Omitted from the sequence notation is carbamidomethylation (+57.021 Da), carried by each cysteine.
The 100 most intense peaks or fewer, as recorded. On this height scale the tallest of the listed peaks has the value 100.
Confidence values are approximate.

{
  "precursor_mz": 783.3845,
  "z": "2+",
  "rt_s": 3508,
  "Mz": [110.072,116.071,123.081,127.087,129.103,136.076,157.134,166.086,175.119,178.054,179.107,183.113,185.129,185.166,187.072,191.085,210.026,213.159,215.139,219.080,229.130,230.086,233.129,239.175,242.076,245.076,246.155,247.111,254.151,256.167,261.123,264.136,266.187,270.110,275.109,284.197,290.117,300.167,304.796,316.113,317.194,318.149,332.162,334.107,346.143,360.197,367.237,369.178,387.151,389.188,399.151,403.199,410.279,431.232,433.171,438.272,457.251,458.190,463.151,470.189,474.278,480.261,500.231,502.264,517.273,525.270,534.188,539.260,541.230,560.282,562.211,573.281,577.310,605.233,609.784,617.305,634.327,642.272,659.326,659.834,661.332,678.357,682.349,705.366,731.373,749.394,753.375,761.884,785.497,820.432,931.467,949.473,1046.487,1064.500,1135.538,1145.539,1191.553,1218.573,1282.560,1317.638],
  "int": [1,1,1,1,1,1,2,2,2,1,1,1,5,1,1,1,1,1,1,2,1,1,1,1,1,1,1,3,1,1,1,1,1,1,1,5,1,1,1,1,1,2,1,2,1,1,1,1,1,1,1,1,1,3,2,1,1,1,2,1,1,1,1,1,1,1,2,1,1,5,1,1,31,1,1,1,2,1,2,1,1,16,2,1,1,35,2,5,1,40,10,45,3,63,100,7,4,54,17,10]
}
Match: ALVM(+15.99)ADEAATPYAAR
Assignment confidence: secure
Close rivals: -
Chemical formula: C67H108N18O23S | Calculated mass: 1564.7555 Da | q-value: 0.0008 | Protein's organism: Chlamydomonas reinhardtii | Stretches of unproven order: A1-L2
Ions assigned: y11 (1135.54), y10 (1064.50), y12-CH4SO (1218.57), y9 (949.47), y8 (820.43), y7 (749.39), y5 (577.31), y6 (678.36), y9-H2O (931.47), y13-CH4SO (1317.64), y5-NH3 (560.28), b3 (284.20), b2 (185.13), y10-H2O (1046.49), b4 (431.23), int(VM(+15.99)) (247.11), a2 (157.13), int(M(+15.99)AD) (334.11), int(M(+15.99)A) (219.08), int(M(+15.99)ADE) (463.15), y1 (175.12), b8-CH4SO (753.38), int(VM(+15.99)A) (318.15), int(ADEA) (387.15), int(PYA) (332.16), int(PYAA) (403.20), y6-NH3 (661.33), y3 (317.19), int(M(+15.99)A-CO) (191.09), int(ADE) (316.11), y2 (246.16), b4-CH4SO (367.24), b5 (502.26), int(LVM(+15.99)) (360.20), b3-H2O (266.19), b5-CH4SO (438.27), y4 (480.26), y3-NH3 (300.17), a5 (474.28), int(LV-CO) (185.17), int(PY) (261.12), int(DE) (245.08), int(PY-CO) (233.13), y2-NH3 (229.13), int(LV) (213.16), imm Y (136.08), int(AD) (187.07)

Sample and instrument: Species: Chlamydomonas reinhardtii. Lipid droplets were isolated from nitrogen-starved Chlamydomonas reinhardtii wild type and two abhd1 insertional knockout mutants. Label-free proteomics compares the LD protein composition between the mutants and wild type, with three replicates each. Sample details: material: isolated lipid droplets; treatment: nitrogen starvation; genotype: abhd1-2 knockout. The peptides come from proteins digested with trypsin. Run on Q Exactive HF.